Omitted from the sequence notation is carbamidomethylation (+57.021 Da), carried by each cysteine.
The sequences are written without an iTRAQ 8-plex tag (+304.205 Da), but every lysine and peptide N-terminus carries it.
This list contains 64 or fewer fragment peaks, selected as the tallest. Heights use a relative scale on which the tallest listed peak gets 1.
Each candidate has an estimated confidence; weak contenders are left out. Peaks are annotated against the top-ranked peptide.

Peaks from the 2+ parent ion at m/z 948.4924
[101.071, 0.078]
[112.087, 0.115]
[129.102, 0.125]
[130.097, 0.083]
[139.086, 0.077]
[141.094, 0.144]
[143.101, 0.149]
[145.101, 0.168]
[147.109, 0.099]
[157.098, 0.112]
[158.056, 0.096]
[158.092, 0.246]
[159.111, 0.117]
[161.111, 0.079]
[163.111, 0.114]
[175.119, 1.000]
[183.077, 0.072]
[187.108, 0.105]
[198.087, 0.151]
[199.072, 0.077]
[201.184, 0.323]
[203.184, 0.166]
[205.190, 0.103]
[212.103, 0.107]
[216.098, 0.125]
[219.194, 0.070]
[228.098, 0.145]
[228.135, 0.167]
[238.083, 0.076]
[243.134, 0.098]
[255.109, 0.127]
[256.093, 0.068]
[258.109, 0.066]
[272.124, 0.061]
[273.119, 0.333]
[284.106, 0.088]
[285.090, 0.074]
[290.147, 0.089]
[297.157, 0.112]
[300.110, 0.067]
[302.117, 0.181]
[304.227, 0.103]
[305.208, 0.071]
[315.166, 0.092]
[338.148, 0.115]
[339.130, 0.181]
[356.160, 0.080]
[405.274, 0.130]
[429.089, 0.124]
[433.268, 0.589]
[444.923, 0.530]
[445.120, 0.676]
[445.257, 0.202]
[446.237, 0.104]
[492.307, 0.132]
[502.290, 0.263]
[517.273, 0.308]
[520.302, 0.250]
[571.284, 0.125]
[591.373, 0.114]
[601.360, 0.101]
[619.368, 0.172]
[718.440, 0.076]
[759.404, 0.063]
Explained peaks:
- y1 +R, 175.119
- y2 +D, 290.147
- y4 +GV, 446.237
- y5 +A, 517.273
- y7 +LE, 759.404
- b1 +Q, 433.268
- b2 +S, 520.302
- b3 +V, 619.368
- b4 +V, 718.440
- y1-NH3, 158.092
- y2-NH3, 273.119
- b2-H2O, 502.290
- b3-H2O, 601.360
- a1, 405.274
- a2, 492.307
- a3, 591.373
- int(AGV), 228.135
- int(EAG), 258.109
- int(GVD), 272.124
- int(VQS-H2O), 297.157
- int(VQS), 315.166
- imm Q, 101.071
- imm R-NH3, 112.087
- cleaved tag, 305.208
Top candidate: QSVVQSGM[Oxidation]LEAGVDR
Certainty: high
Elemental formula: C71[13C]7H134N23[15N]O28S
Calculated monoisotopic mass: 1894.9725 Da
Matched intensity: 45%
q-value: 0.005
Measured neutral mass: 1894.970 Da

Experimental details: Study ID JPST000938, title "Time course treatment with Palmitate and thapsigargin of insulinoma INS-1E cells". The sample originates from Rattus rattus. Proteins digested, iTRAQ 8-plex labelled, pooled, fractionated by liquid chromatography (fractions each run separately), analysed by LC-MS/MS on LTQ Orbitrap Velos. Experimental condition: material: INS-1E insulinoma cells; strain: INS-1E. Digestion protease: trypsin. Which instrument and fragmentation? LTQ Orbitrap Velos and HCD.